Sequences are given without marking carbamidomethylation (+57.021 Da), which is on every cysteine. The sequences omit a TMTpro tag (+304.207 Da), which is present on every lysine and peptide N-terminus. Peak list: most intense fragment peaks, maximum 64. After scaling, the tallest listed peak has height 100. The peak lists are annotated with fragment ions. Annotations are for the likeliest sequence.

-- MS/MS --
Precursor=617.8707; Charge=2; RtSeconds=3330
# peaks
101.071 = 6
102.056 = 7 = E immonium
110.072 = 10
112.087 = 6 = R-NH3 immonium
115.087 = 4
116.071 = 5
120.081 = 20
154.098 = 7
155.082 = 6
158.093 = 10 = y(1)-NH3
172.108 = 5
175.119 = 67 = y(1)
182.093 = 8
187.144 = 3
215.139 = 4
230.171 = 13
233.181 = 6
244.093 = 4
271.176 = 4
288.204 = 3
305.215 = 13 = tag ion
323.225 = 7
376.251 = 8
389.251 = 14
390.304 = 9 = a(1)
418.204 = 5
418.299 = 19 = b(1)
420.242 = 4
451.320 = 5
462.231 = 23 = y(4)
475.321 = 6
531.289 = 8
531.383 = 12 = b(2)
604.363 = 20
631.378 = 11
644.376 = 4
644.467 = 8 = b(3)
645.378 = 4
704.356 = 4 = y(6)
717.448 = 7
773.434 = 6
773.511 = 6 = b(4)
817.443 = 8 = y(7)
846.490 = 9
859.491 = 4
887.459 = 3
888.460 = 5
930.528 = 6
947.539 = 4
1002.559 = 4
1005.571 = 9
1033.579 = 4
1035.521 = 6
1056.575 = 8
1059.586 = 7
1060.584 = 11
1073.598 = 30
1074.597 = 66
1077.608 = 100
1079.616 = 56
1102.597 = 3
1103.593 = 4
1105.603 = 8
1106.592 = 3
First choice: IILEGTER
Probability: 95%
Theoretical neutral mass: 1233.7253 Da | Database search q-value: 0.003 | From protein: Guanine nucleotide exchange factor C9orf72 (C9orf72, Q96LT7) | Taxon: Homo sapiens | Order not fixed by the main ion series: G5-E7

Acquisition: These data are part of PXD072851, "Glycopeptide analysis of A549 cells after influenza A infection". Conditions of this sample: organism: Homo sapiens; influenza A virus; strain: A549; material: cells; fraction: F14. Proteolytic enzyme: trypsin. Ion dissociation was performed by HCD.